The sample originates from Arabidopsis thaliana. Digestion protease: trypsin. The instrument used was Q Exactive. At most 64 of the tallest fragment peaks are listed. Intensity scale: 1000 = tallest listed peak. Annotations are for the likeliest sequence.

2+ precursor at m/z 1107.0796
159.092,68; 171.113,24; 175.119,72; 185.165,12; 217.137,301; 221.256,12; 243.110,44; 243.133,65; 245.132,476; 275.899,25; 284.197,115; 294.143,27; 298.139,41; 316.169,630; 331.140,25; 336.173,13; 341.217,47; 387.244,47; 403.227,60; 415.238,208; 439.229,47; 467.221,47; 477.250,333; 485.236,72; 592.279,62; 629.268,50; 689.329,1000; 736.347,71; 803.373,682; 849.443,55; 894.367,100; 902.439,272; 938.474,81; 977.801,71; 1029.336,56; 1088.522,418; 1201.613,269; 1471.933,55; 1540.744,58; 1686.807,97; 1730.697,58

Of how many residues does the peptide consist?
Number of residues: 19.

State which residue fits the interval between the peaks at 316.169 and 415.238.
The two peaks differ by 99.069; this matches valine (V), residue mass 99.068.

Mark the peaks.
  477.250 y4
  592.279 y5
  689.329 y6
  803.373 y7
  902.439 y8
  1088.522 y9
  1201.613 y10
  245.132 b2
  316.169 b3
  415.238 b4
  217.137 a2
  387.244 a4
  171.113 int(AV)
  243.110 int(QN)
  243.133 int(LE)
  284.197 int(LAV)
  341.217 int(NIL)
  485.236 int(LEQN)
  159.092 immonium W

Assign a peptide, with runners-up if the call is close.
MLAVLEQNILWVNPDC[Carbamidomethyl]GLK [confident]

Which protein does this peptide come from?
5-methyltetrahydropteroyltriglutamate--homocysteine methyltransferase 1 (MS1, O50008), residues 718 to 736; the same sequence is also encoded elsewhere (other genes: 4).

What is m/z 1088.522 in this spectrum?
The ion at m/z 1088.522 is y9, corresponding to the last 9 residues (WVNPDCGLK), charge 1+.